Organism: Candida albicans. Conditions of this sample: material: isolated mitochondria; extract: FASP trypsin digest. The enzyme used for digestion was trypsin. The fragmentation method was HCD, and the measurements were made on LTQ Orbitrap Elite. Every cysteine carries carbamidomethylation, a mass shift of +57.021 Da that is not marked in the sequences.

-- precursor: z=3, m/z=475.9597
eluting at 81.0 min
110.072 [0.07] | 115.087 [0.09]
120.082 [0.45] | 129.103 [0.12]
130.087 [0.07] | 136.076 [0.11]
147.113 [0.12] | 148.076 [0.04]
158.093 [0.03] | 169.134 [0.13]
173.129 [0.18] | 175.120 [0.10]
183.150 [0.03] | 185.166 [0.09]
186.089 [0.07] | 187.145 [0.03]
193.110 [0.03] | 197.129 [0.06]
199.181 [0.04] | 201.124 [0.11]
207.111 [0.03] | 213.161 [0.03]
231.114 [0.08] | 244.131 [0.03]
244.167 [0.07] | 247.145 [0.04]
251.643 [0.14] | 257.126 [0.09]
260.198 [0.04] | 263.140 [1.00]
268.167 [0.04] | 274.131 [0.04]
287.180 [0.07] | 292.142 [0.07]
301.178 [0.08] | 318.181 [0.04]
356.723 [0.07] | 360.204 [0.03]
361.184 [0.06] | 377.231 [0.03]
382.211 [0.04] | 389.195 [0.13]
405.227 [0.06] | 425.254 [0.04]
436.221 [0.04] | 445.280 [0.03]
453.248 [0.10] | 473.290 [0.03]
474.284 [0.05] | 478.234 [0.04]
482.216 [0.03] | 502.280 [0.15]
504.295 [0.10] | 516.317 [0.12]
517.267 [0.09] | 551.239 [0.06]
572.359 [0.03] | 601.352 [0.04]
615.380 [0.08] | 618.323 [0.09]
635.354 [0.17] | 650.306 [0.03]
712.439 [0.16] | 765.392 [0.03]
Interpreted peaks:
imm H: 110.072
y1-H2O: 129.103
y1-NH3: 130.087
y1: 147.113
y2: 260.198
b3-H2O: 274.131
b3: 292.142
b6++: 301.178
y7++: 356.723
a4: 377.231
b4: 405.227
y4: 445.280
b5: 504.295
y5: 516.317
b6: 601.352
y6: 615.380
y7: 712.439
Potential peptides:
  GPHIVPLPVANAIK 99%
Modifications: none
Elemental formula: C67H112N18O16
Calculated mass: 1424.8504 Da
Mass error: +4.8 ppm
Share of listed intensity explained: 22%
Protein's organism: Candida albicans
Observed mass: 1424.857 Da